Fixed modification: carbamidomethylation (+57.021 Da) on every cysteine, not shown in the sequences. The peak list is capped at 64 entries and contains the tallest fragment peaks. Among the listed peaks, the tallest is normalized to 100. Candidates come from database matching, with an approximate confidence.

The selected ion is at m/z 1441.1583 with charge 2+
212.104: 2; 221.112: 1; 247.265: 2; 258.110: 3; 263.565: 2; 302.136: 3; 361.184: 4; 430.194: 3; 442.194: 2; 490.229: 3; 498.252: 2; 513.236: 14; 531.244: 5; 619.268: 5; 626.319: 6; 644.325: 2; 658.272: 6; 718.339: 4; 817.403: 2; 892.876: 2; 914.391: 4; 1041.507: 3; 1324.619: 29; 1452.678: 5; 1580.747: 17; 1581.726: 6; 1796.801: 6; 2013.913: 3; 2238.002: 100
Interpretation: TAEQTIPQTDTDGAGAPGESHVVEEARD
Estimated probability: 0.99
Other contenders: -
Modified residues: none; Molecular formula: C117H185N35O50; Calculated monoisotopic mass: 2880.3010 Da; Explained intensity: 91%; Cleavages seen: 14 of 27; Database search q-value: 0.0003; Protein match: histidine kinase (SRIMR7_12860, A0ABY3YZW9); Residues: 926-953; Organism: Streptomyces rimosus; Neutral mass: 2880.302 Da; Order not fixed by the main ion series: T1-E3, P7-D10, T11-D12, G13-A14, G15-A16, P17-E19, S20-H21, A26-D28
Peak identities:
* 361.184 = y3
* 490.229 = y4
* 619.268 = y5
* 718.339 = y6
* 817.403 = y7
* 1041.507 = y9
* 1324.619 = y12
* 1452.678 = y14
* 1580.747 = y16
* 1796.801 = y18
* 2238.002 = y22
* 302.136 = b3
* 430.194 = b4
* 531.244 = b5
* 644.325 = b6
* 513.236 = b5-H2O
* 626.319 = b6-H2O
* 258.110 = int. EQ
* 442.194 = int. PQTD
* 658.272 = int. PQTDTD

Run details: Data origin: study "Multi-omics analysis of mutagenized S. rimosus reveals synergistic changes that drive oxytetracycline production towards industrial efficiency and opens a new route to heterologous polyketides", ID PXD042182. The material is from Streptomyces rimosus subsp. rimosus. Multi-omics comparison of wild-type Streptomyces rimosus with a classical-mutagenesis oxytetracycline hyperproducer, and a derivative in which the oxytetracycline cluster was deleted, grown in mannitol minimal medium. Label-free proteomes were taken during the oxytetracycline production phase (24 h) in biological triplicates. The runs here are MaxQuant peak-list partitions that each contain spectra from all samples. Protein digestion was performed with trypsin. Instrument for these spectra: Q Exactive HF. Processing: isotope clusters collapsed and converted to charge 1; other peaks left as measured.